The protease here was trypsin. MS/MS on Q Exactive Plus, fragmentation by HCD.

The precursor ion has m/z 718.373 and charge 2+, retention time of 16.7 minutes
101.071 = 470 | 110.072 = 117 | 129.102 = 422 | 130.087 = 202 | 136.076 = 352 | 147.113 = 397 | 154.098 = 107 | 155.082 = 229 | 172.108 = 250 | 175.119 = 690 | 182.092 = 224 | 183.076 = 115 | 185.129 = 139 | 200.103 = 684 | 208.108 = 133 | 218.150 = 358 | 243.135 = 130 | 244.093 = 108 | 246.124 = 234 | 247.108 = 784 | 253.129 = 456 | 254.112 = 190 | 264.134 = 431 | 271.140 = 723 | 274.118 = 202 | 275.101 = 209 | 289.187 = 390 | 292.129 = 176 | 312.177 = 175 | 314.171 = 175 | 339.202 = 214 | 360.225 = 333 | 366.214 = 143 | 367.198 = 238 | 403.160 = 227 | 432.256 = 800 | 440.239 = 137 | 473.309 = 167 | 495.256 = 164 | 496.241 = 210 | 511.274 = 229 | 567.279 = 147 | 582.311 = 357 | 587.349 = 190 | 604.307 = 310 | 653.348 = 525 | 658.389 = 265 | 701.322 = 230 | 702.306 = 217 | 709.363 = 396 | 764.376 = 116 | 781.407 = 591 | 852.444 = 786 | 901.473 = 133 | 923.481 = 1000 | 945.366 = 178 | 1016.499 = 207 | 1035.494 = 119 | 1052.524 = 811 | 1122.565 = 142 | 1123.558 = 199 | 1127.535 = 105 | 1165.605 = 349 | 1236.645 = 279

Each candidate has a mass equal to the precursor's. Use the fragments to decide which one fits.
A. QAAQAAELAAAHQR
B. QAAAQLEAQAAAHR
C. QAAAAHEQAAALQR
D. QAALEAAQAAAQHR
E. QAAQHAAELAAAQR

D
Number of matched b and y ions: 10 for A, 7 for B, 6 for C, 14 for D and 6 for E.

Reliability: 0.99
Assigned peaks: y1 (175.119) | y2 (312.177) | y3 (440.239) | y4 (511.274) | y5 (582.311) | y6 (653.348) | y7 (781.407) | y8 (852.444) | y9 (923.481) | y10 (1052.524) | y11 (1165.605) | y12 (1236.645) | b2 (200.103) | b3 (271.140) | y7-17 (764.376) | y10-17 (1035.494) | b2-18 (182.092) | b2-17 (183.076) | b3-18 (253.129) | b3-17 (254.112) | b4-18 (366.214) | b4-17 (367.198) | b5-18 (495.256) | b5-17 (496.241) | b6-17 (567.279) | a1 (101.071) | a2 (172.108) | p-18^2 (709.363) | int. AL (185.129) | int. LE (243.135) | int. ALE (314.171) | immonium H (110.072)